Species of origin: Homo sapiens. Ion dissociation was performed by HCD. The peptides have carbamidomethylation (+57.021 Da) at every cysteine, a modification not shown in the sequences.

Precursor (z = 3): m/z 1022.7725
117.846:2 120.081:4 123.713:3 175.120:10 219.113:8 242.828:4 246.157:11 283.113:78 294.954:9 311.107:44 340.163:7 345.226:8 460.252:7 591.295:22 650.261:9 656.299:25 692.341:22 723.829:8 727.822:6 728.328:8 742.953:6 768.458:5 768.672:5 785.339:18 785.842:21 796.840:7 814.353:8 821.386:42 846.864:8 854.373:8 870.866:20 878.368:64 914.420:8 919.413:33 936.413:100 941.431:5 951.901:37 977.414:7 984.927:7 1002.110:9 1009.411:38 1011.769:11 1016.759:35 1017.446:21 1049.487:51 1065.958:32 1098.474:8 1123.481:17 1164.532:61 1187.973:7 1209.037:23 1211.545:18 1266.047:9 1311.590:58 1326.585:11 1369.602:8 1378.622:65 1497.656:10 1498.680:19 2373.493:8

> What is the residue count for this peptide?
Residue count: 26.

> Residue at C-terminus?
R, arginine.

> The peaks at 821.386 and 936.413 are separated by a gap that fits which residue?
gap=115.027; residue=aspartate (D); residue mass=115.027

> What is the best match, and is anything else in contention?
M(ox)YPQNPDHVLDQDGEFDLDETMDVAR - secure

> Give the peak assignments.
120.081 F immonium | 175.120 y1 | 246.157 y2 | 283.113 a2 | 311.107 b2 | 340.163 int(PQN) | 345.226 y3 | 460.252 y4 | 591.295 y5 | 650.261 b5 | 656.299 y11(2+) | 692.341 y6 | 727.822 b12(2+) | 728.328 b12(2+)+i | 785.339 b13(2+) | 785.842 b13(2+)+i | 821.386 y7 | 870.866 y15(2+) | 878.368 b15(2+) | 919.413 y24(3+) | 936.413 y8 | 951.901 b16(2+) | 984.927 y17(2+) | 1009.411 b17(2+) | 1016.759 p-H2O(3+) | 1049.487 y9 | 1065.958 b18(2+) | 1098.474 b9 | 1123.481 b19(2+) | 1164.532 y10 | 1209.037 y21(2+) | 1211.545 b10 | 1266.047 y22(2+) | 1311.590 y11 | 1326.585 b11 | 1369.602 y24-H2O(2+) | 1378.622 y24(2+) | 1497.656 y13